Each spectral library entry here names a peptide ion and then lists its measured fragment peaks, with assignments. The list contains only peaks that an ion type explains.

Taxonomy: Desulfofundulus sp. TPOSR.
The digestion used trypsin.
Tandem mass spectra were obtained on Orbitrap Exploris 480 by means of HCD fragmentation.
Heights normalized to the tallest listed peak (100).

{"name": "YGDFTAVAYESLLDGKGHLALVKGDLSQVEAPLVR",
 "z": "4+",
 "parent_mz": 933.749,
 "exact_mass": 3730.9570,
 "mz_values": [120.0816,136.0759,175.1199,221.0935,235.1092,336.1200,484.3277,555.3632,566.2295,584.2390,637.2635,655.2781,684.4073,706.4047,754.3477,783.4780,872.4976,911.5334,915.5111,915.8467,969.8848,993.5522,998.5693,1001.5780,1026.5784,1026.9121,1050.2594,1050.5872,1083.9417,1084.2744,1094.1472,1094.6343,1111.6505,1151.6477,1190.3208,1208.2007,1208.6848,1226.6769,1283.6942,1411.7897],
 "intensity_values": [21,89,21,16,11,83,21,22,12,12,21,25,42,19,15,27,20,11,12,36,44,80,31,18,45,100,38,84,23,51,21,34,13,23,13,15,24,12,41,16],
 "ion": ["Imm-F","Imm-Y","y1","b2","internal-AY","b3","y4","y5","b5-H2O","b5","b6-H2O","b6","y6","y13^2","b7","y7","y25^3","y8","y26^3","y26^3 M+1","y27^3","y28^3","y9","y19^2","y29^3","y29^3 M+1","y30^3","y30^3 M+1","y31^3","y31^3 M+1","y21^2","y10-NH3","y10","y22^2","y34^3","y23^2","y11-H2O","y11","y12","y13"]}
ID confidence: firm, 99%

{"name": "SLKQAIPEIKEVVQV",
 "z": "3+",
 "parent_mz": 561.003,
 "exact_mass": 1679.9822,
 "mz_values": [101.0714,118.0865,173.1292,183.1145,201.1246,228.1357,229.1179,246.1459,313.1879,328.1978,329.2220,441.2838,457.2783,470.2974,511.2856,528.3170,624.3759,641.4008,867.5035,1023.5717,1040.6062],
 "intensity_values": [62,61,31,21,23,64,47,21,15,15,11,44,25,14,21,100,21,85,15,12,19],
 "ion": ["Imm-Q","y1","a2","b2-H2O","b2","y2-H2O","y2-NH3","y2","internal-QAI","internal-KQA","b3","internal-LKQA","b4","internal-IKEV","b5-NH3","b5","b6-NH3","b6","b8","y9-NH3","y9"]}
ID confidence: firm, 99%

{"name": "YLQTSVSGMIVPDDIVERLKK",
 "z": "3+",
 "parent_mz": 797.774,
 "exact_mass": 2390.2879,
 "mz_values": [101.0714,129.1029,136.0764,147.1138,212.1037,230.1164,249.1608,277.1561,302.1555,389.1873,405.2136,488.2534,575.2858,606.8538,656.3923,712.9283,791.7795,792.1023,806.9604,850.4764,900.0105,943.5259,994.0510,1000.6252,1049.0814,1049.5663,1050.5548,1058.0918,1212.7024,1311.7704],
 "intensity_values": [28,23,51,7,6,6,57,24,7,10,12,12,6,45,18,7,15,18,20,47,24,29,50,9,8,29,11,22,100,22],
 "ion": ["Imm-Q","y1-H2O","Imm-Y","y1","internal-QT-H2O","internal-QT","a2","b2","internal-GMI","internal-SGMI","b3","b4-H2O","b5-H2O","y10^2","y11^2","y12^2","precursor-H2O^3","precursor-NH3^3","y14^2","y15^2","y16^2","y17^2","y18^2","y8","y19-H2O^2","y19-NH3^2","b19-NH3^2","y19^2","y10","y11"]}
ID confidence: firm, 99%